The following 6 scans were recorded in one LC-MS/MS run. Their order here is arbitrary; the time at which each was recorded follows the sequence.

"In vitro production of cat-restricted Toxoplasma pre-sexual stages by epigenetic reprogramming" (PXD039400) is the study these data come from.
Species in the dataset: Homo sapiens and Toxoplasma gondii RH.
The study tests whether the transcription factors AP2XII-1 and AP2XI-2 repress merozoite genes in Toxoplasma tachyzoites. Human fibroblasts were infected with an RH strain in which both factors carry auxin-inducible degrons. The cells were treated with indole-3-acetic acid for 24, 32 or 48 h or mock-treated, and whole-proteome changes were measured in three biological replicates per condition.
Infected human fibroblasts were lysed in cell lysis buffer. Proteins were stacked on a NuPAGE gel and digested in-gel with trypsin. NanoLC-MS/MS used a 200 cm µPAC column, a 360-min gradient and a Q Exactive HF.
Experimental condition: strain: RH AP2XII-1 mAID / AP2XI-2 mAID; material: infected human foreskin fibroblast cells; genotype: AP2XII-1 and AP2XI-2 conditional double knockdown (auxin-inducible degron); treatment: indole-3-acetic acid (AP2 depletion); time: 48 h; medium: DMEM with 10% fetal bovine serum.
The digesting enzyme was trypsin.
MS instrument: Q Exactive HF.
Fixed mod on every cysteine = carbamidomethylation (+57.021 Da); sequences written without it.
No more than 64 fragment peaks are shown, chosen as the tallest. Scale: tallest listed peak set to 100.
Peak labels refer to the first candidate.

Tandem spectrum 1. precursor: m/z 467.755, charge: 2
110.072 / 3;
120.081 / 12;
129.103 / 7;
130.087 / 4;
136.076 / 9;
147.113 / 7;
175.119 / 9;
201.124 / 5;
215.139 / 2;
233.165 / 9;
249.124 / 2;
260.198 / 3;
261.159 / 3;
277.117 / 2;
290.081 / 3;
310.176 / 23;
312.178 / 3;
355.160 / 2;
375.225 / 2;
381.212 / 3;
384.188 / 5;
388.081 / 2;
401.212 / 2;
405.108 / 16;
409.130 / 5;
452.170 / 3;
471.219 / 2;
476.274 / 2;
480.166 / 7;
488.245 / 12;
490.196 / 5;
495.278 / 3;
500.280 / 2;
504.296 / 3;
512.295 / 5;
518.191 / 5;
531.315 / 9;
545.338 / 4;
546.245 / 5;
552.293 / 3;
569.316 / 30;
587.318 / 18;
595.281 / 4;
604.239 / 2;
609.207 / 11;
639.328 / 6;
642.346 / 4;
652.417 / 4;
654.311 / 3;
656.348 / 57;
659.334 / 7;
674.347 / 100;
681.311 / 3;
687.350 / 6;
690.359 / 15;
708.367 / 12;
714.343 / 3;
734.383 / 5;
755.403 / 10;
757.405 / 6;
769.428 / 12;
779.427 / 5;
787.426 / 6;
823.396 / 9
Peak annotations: 120.081 imm F | 175.119 y1 | 201.124 int(LS) | 233.165 a2 | 261.159 b2 | 384.188 y3-NH3 | 401.212 y3 | 471.219 y4-NH3 | 488.245 y4 | 587.318 y5 | 656.348 y6-H2O | 674.347 y6 | 769.428 y7-H2O | 787.426 y7
Candidates, best first:
  FLSVSPER (confidence 99%)
RT: 59.3 min

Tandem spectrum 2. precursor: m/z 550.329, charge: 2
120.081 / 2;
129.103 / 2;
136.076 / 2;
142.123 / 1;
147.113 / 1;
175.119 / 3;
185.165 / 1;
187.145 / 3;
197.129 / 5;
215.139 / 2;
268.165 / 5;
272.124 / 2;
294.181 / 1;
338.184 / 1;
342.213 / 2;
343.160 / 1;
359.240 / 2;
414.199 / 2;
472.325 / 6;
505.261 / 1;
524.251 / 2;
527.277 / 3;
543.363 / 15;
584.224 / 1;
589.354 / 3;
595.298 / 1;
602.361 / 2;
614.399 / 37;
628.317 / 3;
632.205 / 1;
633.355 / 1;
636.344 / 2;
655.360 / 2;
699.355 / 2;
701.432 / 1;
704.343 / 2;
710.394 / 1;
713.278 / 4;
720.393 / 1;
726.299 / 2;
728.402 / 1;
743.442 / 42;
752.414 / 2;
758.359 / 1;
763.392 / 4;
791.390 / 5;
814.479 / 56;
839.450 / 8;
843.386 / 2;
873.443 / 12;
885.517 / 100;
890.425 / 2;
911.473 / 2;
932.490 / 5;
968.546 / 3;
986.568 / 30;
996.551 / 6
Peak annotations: 175.119 y1 | 187.145 a2 | 197.129 b2-H2O | 215.139 b2 | 268.165 b3-H2O | 272.124 int(AAE) | 342.213 y3-NH3 | 343.160 int(AAEA) | 359.240 y3 | 472.325 y4 | 543.363 y5 | 614.399 y6 | 743.442 y7 | 814.479 y8 | 885.517 y9 | 968.546 y10-H2O | 986.568 y10
Candidates, best first:
  LTAAEAAILAR (confidence 99%)
RT: 84.6 min

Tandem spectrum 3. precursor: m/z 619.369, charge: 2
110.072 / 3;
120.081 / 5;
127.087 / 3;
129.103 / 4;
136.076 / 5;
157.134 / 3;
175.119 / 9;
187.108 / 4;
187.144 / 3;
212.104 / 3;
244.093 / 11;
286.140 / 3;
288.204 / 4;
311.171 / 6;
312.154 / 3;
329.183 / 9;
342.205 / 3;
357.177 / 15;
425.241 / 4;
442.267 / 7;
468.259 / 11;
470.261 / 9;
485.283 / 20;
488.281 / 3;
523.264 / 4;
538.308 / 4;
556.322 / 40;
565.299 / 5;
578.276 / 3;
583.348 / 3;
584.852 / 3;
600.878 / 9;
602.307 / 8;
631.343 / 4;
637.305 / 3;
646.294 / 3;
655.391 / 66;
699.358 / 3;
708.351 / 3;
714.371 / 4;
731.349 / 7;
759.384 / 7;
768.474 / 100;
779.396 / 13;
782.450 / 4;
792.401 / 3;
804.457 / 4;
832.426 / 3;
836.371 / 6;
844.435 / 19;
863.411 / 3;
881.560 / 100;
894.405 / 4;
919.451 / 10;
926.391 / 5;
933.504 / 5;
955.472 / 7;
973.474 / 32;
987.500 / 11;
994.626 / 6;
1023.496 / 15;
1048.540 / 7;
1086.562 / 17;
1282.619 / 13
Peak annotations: 175.119 y1 | 244.093 b3 | 311.171 int(PVN) | 329.183 a4 | 357.177 b4 | 442.267 a5 | 468.259 y4-NH3 | 470.261 b5 | 485.283 y4 | 556.322 y5 | 583.348 b6 | 655.391 y6 | 768.474 y7 | 881.560 y8
Candidates, best first:
  GDAIILVAPVNR (confidence 99%)
RT: 112.4 min

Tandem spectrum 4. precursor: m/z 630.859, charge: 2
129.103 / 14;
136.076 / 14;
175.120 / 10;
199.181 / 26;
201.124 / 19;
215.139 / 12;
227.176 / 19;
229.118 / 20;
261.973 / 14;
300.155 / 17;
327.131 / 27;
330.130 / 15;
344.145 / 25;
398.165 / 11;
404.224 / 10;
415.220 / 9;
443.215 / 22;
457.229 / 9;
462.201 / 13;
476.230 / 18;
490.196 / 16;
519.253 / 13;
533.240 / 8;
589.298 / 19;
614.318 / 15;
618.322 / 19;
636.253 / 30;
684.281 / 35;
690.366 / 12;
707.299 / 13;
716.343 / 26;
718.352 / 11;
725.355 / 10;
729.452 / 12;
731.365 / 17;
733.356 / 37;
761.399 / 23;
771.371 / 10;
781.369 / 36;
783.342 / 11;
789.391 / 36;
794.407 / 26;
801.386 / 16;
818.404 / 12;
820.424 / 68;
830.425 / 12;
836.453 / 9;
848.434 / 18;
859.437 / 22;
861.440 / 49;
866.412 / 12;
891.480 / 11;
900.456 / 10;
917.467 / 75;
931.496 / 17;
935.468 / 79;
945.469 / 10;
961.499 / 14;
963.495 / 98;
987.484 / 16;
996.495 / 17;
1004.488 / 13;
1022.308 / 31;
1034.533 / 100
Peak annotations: 129.103 y1-H2O | 199.181 a2 | 227.176 b2 | 330.130 int(EAE) | 415.220 int(ATLE) | 443.215 int(LEAE) | 476.230 y4 | 690.366 y6 | 761.399 y7 | 830.425 y8-H2O | 848.434 y8 | 917.467 y9-H2O | 935.468 y9 | 1034.533 y10
Candidates, best first:
  LIVSSATLEAEK (confidence 99%)
RT: 73.0 min

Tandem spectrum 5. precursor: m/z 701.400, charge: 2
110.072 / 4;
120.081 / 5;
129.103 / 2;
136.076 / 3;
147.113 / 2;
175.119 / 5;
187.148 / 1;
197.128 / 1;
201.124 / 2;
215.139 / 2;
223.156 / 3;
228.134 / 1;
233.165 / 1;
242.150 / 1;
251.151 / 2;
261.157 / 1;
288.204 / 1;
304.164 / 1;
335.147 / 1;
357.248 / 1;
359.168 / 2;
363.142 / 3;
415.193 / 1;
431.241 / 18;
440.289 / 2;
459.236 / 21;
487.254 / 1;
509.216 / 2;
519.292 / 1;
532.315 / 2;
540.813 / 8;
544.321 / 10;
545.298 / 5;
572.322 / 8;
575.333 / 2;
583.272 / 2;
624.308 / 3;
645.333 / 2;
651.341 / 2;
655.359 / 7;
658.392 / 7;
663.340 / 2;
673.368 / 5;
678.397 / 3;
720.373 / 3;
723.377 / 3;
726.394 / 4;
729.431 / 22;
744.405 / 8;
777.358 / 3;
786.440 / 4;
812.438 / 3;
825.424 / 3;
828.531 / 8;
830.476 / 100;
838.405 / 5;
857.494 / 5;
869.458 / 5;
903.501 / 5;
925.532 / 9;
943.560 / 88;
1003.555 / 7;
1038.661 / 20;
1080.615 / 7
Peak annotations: 110.072 imm H | 175.119 y1 | 197.128 int(LT-H2O) | 215.139 int(LT) | 223.156 int(LH-CO) | 242.150 int(LQ) | 251.151 int(LH) | 304.164 y2 | 415.193 y3-NH3 | 431.241 a4 | 459.236 b4 | 540.813 y9 2+ | 545.298 y4 | 572.322 b5 | 655.359 b6-H2O | 658.392 y5 | 673.368 b6 | 726.394 b7-H2O | 729.431 y6 | 744.405 b7 | 830.476 y7 | 857.494 b8 | 943.560 y8 | 1080.615 y9
Candidates, best first:
  [Gln->pyro-Glu]-QPLHLTALLQER (confidence 99%)
RT: 208.3 min

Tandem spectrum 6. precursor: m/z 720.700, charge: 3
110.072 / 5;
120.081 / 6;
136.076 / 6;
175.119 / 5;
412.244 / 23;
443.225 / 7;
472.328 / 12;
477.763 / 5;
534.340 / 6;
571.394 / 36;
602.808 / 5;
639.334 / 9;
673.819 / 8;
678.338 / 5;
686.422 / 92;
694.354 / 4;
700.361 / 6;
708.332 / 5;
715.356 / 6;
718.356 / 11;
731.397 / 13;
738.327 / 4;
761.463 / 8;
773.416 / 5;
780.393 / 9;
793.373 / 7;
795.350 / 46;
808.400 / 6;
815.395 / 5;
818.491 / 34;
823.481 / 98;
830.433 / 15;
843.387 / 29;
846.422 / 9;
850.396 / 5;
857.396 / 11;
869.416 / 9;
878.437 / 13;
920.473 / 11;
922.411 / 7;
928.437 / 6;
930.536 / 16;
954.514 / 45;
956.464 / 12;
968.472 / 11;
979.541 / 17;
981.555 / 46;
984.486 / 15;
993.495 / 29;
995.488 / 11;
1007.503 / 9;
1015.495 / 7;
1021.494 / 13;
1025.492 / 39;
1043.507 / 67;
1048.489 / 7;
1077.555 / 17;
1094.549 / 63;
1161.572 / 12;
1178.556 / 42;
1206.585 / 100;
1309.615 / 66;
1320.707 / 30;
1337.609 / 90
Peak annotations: 110.072 imm H | 136.076 imm Y | 175.119 y1 | 412.244 y7 2+ | 472.328 y4 | 477.763 y8 2+ | 571.394 y5 | 602.808 y10 2+ | 686.422 y6 | 715.356 y12-NH3 2+ | 795.350 b13 2+ | 815.395 a7 | 823.481 y7 | 843.387 b7 | 928.437 b16-NH3 2+ | 954.514 y8 | 956.464 b8 | 984.486 b17-H2O 2+ | 993.495 b17 2+ | 1007.503 y17-NH3 2+ | 1025.492 b9-H2O | 1043.507 b9 | 1206.585 b10 | 1309.615 a11 | 1337.609 b11
Candidates, best first:
  EDALREELSYMHDVLALR (confidence 99%)
RT: 271.8 min